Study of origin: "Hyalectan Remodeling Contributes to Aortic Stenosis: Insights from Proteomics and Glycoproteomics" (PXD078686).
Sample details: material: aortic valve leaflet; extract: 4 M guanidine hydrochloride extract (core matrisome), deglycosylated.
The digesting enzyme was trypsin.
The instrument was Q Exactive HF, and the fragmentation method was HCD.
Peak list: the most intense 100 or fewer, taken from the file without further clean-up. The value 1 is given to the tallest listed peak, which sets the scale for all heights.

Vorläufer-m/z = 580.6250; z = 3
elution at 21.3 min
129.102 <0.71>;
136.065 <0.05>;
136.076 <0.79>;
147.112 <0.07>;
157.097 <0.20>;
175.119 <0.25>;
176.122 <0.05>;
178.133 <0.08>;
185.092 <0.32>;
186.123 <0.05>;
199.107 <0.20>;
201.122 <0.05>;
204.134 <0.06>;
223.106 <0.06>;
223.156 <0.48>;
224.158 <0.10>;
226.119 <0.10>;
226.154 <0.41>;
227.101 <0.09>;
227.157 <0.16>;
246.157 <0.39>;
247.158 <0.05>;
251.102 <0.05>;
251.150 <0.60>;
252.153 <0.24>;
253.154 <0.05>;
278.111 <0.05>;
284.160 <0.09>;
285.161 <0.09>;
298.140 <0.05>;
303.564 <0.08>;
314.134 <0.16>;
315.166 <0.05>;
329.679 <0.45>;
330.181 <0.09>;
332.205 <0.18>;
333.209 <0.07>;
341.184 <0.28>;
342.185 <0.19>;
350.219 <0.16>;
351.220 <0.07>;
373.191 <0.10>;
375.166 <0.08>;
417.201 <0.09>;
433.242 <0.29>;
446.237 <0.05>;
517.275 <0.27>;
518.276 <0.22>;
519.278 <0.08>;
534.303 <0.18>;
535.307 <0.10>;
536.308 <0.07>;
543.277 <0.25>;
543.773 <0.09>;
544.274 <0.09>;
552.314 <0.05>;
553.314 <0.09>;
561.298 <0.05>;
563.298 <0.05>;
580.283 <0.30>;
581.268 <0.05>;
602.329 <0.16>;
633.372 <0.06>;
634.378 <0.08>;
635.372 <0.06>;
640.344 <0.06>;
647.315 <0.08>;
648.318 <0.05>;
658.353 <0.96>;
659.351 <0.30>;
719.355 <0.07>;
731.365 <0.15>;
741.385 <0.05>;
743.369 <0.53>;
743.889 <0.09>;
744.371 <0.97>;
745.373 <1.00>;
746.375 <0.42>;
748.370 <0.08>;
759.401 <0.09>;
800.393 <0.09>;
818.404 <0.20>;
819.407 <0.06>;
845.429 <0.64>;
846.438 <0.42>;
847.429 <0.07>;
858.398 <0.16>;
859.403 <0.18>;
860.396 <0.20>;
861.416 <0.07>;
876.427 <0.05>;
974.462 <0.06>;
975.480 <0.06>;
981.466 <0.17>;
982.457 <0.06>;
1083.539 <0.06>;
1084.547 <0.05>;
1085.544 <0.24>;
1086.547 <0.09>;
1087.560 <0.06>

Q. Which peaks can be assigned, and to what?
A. 658.353 (y6) | 136.076 (imm Y) | 129.102 (y1-H2O) | 329.679 (y6²⁺) | 226.154 (b2) | 659.351 (y6 13C) | 433.242 (y4) | 818.404 (b7) | 981.466 (b8) | 227.157 (b2 13C) | 602.329 (b5) | 731.365 (b6) | 759.401 (y7) | 330.181 (y6²⁺ 13C) | 800.393 (b7-H2O) | 375.166 (internal PYN) | 147.112 (y1) | 204.134 (y2) | 819.407 (b7 13C) | 640.344 (y6-H2O) | 741.385 (y7-H2O) | 186.123 (y2-H2O) | 561.298 (y5) | 315.166 (y3-NH3)

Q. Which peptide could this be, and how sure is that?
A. KPYNVESYTPQTQGK
Probability correct: 0.99

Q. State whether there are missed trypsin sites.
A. None.

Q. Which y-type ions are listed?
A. y1, y2, y4, y5, y6 and y7.